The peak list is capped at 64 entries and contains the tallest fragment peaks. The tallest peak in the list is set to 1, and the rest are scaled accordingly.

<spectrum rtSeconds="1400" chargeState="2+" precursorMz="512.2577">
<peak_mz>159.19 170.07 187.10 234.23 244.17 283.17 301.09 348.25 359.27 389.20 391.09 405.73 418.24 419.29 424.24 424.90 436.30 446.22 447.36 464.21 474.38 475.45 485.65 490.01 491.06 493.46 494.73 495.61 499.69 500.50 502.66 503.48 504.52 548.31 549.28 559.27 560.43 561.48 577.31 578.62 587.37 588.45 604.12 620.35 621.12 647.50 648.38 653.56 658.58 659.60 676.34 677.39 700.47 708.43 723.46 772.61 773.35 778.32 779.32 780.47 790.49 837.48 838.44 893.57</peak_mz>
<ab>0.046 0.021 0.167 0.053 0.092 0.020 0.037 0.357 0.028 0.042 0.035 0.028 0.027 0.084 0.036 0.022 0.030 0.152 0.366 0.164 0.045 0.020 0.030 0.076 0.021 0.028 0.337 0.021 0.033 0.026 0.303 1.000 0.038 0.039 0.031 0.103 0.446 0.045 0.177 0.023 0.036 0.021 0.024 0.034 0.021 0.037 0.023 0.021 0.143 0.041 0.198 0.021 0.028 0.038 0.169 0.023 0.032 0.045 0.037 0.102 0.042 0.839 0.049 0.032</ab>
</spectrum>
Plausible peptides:
1. GEGGYLVNSK 99%
Modifications: none; Formula: C44H70N12O16; Calculated mass: 1022.5033 Da; Error: -2.4 ppm; Bond coverage: 7 of 9; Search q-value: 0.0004; Observed mass: 1022.501 Da; Order not shown by the fragments: G1-E2, S9-K10
Fragment matches:
159.19,a2
187.10,b2
234.23,y2
244.17,b3
283.17,b4-H2O
301.09,b4
348.25,y3
419.29,y8++
446.22,b5-H2O
447.36,y4
464.21,b5
503.48,precursor-H2O++
559.27,b6-H2O
560.43,y5
561.48,y5 isotope
577.31,b6
676.34,b7
677.39,b7 isotope
723.46,y6
773.35,b8-NH3
780.47,y7
790.49,b8
837.48,y8
838.44,y8 isotope

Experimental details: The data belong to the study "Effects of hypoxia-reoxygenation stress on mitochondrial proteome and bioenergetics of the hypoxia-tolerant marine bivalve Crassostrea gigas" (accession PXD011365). Origin (species): Magallana gigas. The sample: material: gill mitochondria. Protease used: trypsin. The experiment used CID for fragmentation. MS2 resolution: low (0.5 m/z tolerance).